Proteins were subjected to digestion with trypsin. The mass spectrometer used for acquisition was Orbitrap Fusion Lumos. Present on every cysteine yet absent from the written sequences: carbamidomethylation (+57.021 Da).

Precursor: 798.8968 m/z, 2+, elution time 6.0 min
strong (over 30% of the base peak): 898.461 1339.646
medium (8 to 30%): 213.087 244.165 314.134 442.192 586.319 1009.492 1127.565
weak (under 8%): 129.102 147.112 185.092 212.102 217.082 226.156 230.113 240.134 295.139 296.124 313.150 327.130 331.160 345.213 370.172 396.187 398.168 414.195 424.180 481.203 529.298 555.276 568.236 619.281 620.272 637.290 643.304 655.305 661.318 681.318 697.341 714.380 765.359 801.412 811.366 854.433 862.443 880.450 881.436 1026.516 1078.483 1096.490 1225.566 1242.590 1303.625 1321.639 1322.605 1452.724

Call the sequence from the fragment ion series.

Neutral precursor mass: 1595.779 Da, from m/z 798.8968 at charge 2+.

y-ion ladder, read starting at the C-terminus, from H2O plus a proton (19.018):
y1 147.112: +128.094 = K
y2 244.165: +97.053 = P
y3 345.213: +101.048 = T
y5 529.298: +184.085 = perhaps P + S (order unknown)
y6 586.319: +57.021 = G
y7 714.380: +128.061 = Q
y8 801.412: +87.032 = S
y9 898.461: +97.049 = P
y10 1026.516: +128.055 = Q
y11 1127.565: +101.049 = T
y12 1242.590: +115.025 = D
y13 1339.646: +97.056 = P
y14 1452.724: +113.078 = L/I
Going from the last y ion to the whole peptide (MH+): 144.06 = perhaps G + S (order unknown)

Partial sequence: {144.06}LPDTQPSQG{184.085}TPK. Mass does not tell L from I, so L stands for either.

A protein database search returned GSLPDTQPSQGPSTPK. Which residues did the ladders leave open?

144.06: GS, 144.053 by calculation
184.085: PS, 184.085 by calculation
The whole peptide comes to 1595.779 Da, against 1595.779 measured.

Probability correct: 0.99
Explained peaks:
ion	m/z
y1	147.112
y2	244.165
y3	345.213
y5	529.298
y6	586.319
y7	714.380
y8	801.412
y9	898.461
y10	1026.516
y11	1127.565
y12	1242.590
y13	1339.646
y14	1452.724
y1-H2O	129.102
y2-H2O	226.156
y9-H2O	880.450
y9-NH3	881.436
y10-NH3	1009.492
y11-H2O++	555.276
y12-NH3	1225.566
y13-H2O	1321.639
y13-H2O++	661.318
b3-H2O	240.134
b7-H2O	681.318
int PS	185.092
int TQ-H2O	212.102
int PD	213.087
int DT	217.082
int TQ	230.113
int QPS-H2O	295.139
int PDT-H2O	296.124
int QPS	313.150
int PDT	314.134
int PSQG	370.172
int TQPS	414.195
int PDTQ	442.192